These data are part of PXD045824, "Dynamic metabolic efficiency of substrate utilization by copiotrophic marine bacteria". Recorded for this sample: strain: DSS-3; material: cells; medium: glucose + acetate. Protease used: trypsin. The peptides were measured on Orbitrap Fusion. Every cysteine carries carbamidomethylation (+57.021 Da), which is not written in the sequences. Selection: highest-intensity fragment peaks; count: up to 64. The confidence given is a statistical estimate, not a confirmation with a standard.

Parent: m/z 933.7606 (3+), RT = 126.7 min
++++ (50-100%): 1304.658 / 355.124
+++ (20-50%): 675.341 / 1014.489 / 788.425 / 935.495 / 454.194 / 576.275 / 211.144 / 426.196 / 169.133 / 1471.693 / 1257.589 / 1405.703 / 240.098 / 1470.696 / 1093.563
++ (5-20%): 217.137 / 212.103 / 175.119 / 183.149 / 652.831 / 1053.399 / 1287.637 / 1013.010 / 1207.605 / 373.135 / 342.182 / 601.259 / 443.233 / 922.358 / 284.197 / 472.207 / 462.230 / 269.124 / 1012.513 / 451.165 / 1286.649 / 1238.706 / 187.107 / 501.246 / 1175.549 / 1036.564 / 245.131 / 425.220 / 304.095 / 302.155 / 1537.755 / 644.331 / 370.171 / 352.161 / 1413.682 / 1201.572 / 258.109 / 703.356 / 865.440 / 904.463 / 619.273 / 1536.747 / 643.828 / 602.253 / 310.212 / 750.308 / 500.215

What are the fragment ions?
175.119 = y1 +R | 462.230 = y4 +GTE | 576.275 = y5 +N | 675.341 = y6 +V | 788.425 = y7 +I | 935.495 = y8 +F | 1093.563 = y10 +GT | 1207.605 = y11 +N | 1304.658 = y12 +P | 652.831 = y12^2+ | 1405.703 = y13 +T | 703.356 = y13^2+ | 1536.747 = y14 +M | 258.109 = b2 +EQ | 373.135 = b3 +D | 472.207 = b4 +V | 619.273 = b5 +F | 750.308 = b6 +M | 922.358 = b8 +GD | 1053.399 = b9 +M | 1286.649 = y12-H2O | 1287.637 = y12-NH3 | 643.828 = y12-H2O^2+ | 240.098 = b2-H2O | 355.124 = b3-H2O | 454.194 = b4-H2O | 601.259 = b5-H2O | 183.149 = internal PL-CO | 211.144 = internal PL | 212.103 = internal PN | 217.137 = internal LM-CO | 245.131 = internal LM | 269.124 = internal PNG | 304.095 = internal MGD | 342.182 = internal MPL | 370.171 = internal TPNG | 443.233 = internal PLMT | 451.165 = internal FMGD | 644.331 = y12-H2O^2+ iso1 | 1537.755 = y14 iso1

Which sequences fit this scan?
EQDVFMGDMPLMTPNGTFIVNGTER (secure, 99%)

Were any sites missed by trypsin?
None.